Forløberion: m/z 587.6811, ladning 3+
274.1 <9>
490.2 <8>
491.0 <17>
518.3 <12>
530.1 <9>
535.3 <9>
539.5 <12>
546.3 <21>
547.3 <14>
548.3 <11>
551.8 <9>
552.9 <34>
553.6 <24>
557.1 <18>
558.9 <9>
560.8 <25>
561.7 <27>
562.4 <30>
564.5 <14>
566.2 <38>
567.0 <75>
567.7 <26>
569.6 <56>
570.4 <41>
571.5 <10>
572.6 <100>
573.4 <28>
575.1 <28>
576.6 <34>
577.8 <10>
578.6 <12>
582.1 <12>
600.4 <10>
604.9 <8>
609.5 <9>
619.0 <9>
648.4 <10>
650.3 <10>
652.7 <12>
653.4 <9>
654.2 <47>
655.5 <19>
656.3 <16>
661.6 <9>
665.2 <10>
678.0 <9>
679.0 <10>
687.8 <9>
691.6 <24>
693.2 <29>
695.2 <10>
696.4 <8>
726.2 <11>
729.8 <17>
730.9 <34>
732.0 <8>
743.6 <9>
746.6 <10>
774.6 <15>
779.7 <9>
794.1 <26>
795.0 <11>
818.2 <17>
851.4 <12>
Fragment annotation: 726.2: y5, 730.9: y12^2+, 774.6: y13^2+ +S, 518.3: b9^2+, 794.1: b13^2+
Candidates, best first:
1. [+57.0215]-RSPALIALRYLFQR | weak
Observed mass: 1760.021 Da

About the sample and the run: Cleaved with trypsin. Fragmented by CID. Fragment m/z values are accurate only to about 0.5.